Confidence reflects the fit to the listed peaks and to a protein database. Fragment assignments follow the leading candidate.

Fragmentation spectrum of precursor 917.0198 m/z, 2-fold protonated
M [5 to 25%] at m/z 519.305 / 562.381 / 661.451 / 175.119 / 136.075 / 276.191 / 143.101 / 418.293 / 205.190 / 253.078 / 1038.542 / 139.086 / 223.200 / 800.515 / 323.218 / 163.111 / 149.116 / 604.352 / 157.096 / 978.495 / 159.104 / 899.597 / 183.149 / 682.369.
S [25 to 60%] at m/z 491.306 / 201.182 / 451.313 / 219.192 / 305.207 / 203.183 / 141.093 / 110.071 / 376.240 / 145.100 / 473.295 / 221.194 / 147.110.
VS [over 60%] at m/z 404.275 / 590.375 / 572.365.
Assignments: immonium Y (136.075); b_1+ (404.275); y_1+ (451.313); a_2+ (491.306); b_2+ (519.305); b_3+ (682.369); b_6+ (1038.542)
Best match: (itraq8)-VDYIQDVASSK(itraq8) (98%)
Chemical formula: C67[13C]14H133N19[15N]2O26; Precursor error: +6.0 ppm; Cleavages seen: 5 of 10; Stretches of unproven order: I4-D6, V7-S10

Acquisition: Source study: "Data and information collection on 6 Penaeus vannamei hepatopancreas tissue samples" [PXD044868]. The specimen is from Penaeus vannamei. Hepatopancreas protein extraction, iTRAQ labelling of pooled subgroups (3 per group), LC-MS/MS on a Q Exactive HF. Sample details: material: hepatopancreas; treatment: white spot syndrome virus infection; time: 12 h post infection. The protein sample was treated with trypsin for digestion. The instrument used was Q Exactive HF.